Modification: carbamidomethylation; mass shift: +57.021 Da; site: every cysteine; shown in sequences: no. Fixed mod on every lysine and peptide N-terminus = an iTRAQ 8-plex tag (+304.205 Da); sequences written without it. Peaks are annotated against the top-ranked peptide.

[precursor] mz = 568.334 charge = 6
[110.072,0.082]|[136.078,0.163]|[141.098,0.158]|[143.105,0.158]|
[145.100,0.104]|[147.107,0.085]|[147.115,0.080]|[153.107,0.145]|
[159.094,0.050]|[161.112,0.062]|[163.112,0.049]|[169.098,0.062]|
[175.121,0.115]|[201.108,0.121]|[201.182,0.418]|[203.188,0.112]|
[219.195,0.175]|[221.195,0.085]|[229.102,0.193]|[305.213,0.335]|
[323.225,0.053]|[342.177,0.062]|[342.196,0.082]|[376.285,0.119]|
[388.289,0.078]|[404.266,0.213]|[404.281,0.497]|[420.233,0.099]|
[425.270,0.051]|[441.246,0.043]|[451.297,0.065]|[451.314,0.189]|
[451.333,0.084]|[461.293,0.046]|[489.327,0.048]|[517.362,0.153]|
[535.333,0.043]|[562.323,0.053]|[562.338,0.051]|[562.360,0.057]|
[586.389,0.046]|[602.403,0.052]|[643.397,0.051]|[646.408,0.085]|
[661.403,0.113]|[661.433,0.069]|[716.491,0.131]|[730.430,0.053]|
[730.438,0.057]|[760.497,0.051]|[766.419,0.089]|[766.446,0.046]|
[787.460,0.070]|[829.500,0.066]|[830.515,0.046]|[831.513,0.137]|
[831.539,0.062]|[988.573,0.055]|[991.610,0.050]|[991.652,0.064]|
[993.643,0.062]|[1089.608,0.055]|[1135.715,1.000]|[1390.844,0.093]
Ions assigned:
y1+: 451.31
y4+: 766.42
b1+: 404.28
b2+: 517.36
b4+: 661.40
b6+: 829.50
b8+: 1390.84
y2-H2O+: 562.34
b3-H2O+: 586.39
b4-H2O+: 643.40
a1+: 376.29
int PAEK: 730.44
immonium Y: 136.08
intact tag: 305.21
Suggested sequence: VISGPAEKPMIVVNYKGEEK
Confidence: fairly high
Modified residues: only the fixed ones; Backbone bonds with an ion: 7 of 19; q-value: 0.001; Protein: Heat shock cognate 70 kDa protein (Ahy_B06g081994, A0A444YMG7); Residues: 50-69; Observed mass: 3403.960 Da; Order not fixed by the main ion series: S3-G4, P5-A6, E7-K8, P9-K16, G17-E19

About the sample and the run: Sample origin: Arachis hypogaea. Recorded for this sample: run type: fraction series; material: shell; extract: high-pH reversed-phase peptide fraction; itraq channels: mixed treatment conditions. Proteolysis: trypsin. Recorded on TripleTOF 5600.